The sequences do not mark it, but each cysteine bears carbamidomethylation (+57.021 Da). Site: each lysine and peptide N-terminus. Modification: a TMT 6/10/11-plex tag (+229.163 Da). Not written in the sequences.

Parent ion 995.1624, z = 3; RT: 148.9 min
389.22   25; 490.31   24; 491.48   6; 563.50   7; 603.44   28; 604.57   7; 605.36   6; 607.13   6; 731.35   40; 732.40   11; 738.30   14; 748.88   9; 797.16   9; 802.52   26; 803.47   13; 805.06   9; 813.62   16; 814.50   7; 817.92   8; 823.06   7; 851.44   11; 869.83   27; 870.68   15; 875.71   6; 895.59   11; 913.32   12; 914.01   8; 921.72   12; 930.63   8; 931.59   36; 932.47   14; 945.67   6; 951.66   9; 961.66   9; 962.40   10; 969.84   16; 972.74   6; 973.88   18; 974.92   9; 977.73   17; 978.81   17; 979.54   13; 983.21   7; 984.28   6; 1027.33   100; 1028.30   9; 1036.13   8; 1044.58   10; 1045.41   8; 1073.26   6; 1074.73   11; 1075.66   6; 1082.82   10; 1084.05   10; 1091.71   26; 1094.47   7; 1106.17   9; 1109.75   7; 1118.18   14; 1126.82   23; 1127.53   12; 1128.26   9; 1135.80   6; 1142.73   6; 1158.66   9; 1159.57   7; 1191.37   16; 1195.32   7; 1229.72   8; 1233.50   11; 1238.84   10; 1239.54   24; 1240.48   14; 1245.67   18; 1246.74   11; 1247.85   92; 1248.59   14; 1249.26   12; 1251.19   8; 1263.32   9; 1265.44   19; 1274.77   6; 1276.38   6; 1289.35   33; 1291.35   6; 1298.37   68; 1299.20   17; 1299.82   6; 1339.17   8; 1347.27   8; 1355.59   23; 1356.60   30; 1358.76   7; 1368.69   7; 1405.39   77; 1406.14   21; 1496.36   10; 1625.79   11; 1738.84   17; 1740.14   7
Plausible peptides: {"YCGQLQM[Oxidation]IQEQ[Deamidated]ISNLEAQITDVR": 0.55, "YCGQLQM[Oxidation]IQ[Deamidated]EQISNLEAQITDVR": 0.35}
Protein's organism: Homo sapiens
Measured neutral mass: 2982.465 Da
Fragment ions (first sequence): 389.22 = y3, 490.31 = y4, 491.48 = y4 isotope, 603.44 = y5, 604.57 = y5 isotope, 731.35 = y6, 732.40 = y6 isotope, 738.30 = b4, 802.52 = y7, 803.47 = y7 isotope, 813.62 = b11++, 851.44 = b5, 869.83 = b12++, 931.59 = y8, 932.47 = y8 isotope, 961.66 = b14-H2O++ or b6-H2O, 962.40 = b6-NH3, 979.54 = b6, 1027.33 = b15++, 1044.58 = y9, 1091.71 = b16++, 1118.18 = b17-H2O++, 1127.53 = b17++, 1158.66 = y10, 1159.57 = y10 isotope, 1191.37 = b18++, 1238.84 = b19-H2O++, 1239.54 = b8, 1240.48 = b8 isotope, 1245.67 = y11, 1246.74 = y11 isotope, 1247.85 = b19++, 1289.35 = b20-H2O++, 1298.37 = b20++, 1355.59 = b21++, 1358.76 = y12, 1405.39 = b22++, 1625.79 = b11, 1738.84 = b12

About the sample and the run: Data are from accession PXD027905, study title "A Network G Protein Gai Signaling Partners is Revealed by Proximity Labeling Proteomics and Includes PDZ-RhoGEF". Species of origin: Homo sapiens. The protease used was trypsin. How were the spectra acquired? On Orbitrap Fusion, using CID. Fragment tolerance: 0.5 m/z.